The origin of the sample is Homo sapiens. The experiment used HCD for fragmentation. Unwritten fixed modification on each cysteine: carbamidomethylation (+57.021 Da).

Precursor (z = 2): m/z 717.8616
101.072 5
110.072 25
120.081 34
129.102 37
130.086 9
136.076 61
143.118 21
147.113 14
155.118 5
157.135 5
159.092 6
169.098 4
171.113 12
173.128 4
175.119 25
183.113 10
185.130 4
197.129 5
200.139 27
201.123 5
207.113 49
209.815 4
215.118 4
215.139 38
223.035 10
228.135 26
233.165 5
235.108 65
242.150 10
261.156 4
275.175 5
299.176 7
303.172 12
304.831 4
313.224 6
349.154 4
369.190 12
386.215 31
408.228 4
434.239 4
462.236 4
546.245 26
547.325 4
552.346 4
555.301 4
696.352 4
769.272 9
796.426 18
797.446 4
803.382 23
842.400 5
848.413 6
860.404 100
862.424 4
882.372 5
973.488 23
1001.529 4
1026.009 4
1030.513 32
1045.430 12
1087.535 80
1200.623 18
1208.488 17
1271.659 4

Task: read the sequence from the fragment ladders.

Taking the precursor at m/z 717.8616 with its charge of 2+, we get a neutral mass of 1433.709 Da.

From the C-terminus, the y series, with water plus one proton (19.018) as its origin:
y1 175.119: +156.101 = R
y3 386.215: +211.096 = perhaps N + P (order unknown)
y4 546.245: +160.030 = C(+57.02)
y(n) 803.382: +257.137 = perhaps E + K, or R + T (order unknown)
y(n) 860.404: +57.022 = G
y(n) 973.488: +113.084 = L/I
y(n) 1030.513: +57.025 = G
y(n) 1087.535: +57.022 = G
y(n) 1200.623: +113.088 = L/I
y(n) 1271.659: +71.036 = A
What remains between the final y ion and the whole peptide (MH+)? 163.06 = Y

b ions in order from the N-terminus, measured from a proton (1.007):
b2 235.108: +234.101 = perhaps A + Y, or F + S, or H + P (order unknown)
b(n) 462.236: +227.128 = perhaps A + R, or L/I + N, or Q + V (order unknown)

Together the steps give YALGGLG[gap 257.137]C[gap 211.096]R, with each open stretch written as its mass. L = Leu or Ile.

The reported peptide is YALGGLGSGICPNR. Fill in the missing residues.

- SGI: calculated 257.138, observed 257.137
- PN: calculated 211.096, observed 211.096
The whole peptide comes to 1433.709 Da, against 1433.709 measured.

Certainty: confident, 99%
Assigned peaks: y1 = 175.119 | y3 = 386.215 | y4 = 546.245 | y7 = 803.382 | y8 = 860.404 | y9 = 973.488 | y10 = 1030.513 | y11 = 1087.535 | y12 = 1200.623 | y13 = 1271.659 | b2 = 235.108 | b5 = 462.236 | y3-NH3 = 369.190 | y8-H2O = 842.400 | a2 = 207.113 | a5 = 434.239 | internal LG-CO = 143.118 | internal AL-CO = 157.135 | internal LG = 171.113 | internal AL = 185.130 | internal LGG = 228.135 | internal ALG = 242.150 | Y immonium = 136.076